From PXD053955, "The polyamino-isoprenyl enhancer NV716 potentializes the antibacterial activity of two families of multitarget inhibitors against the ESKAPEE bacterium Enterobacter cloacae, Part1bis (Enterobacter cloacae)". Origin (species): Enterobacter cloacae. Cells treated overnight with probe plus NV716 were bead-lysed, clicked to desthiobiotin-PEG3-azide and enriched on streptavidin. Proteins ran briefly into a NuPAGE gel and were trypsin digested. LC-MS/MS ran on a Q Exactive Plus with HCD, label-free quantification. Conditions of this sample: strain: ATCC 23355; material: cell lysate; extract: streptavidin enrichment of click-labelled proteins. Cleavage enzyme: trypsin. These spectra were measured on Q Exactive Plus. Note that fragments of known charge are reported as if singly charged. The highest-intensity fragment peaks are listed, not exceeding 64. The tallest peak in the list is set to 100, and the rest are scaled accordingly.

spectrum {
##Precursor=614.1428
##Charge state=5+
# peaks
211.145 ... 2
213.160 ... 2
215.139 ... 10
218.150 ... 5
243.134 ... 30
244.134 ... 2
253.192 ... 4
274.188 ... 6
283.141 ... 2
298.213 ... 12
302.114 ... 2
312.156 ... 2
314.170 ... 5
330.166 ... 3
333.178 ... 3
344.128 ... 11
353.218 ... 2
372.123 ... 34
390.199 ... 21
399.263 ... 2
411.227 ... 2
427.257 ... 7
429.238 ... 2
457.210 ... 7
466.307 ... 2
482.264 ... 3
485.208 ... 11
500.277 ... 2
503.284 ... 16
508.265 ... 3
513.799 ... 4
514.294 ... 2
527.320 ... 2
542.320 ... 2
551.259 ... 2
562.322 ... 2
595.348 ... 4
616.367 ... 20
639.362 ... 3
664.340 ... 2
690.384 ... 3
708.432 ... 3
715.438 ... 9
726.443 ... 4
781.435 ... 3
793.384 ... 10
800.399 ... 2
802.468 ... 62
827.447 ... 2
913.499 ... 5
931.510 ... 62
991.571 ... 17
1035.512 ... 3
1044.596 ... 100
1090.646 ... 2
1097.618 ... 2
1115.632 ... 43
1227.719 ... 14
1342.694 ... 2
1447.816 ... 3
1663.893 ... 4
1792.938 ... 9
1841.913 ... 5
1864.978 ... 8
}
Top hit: VLALAALHHHVDVASEEALVPLAAHLDVR (0.90)
Monoisotopic mass: 3065.6774 Da
Error: +0.1 ppm
Explained intensity: 8%
Protein's organism: Enterobacter cloacae
Fragment matches: 991.57 [y(9)], 1792.94 [b(17)], 274.19 [y(2)], 1663.89 [b(16)], 781.44 [y(7)], 639.36 [y(5)], 1447.82 [b(14)], 1090.65 [y(10)], 213.16 [b(2)]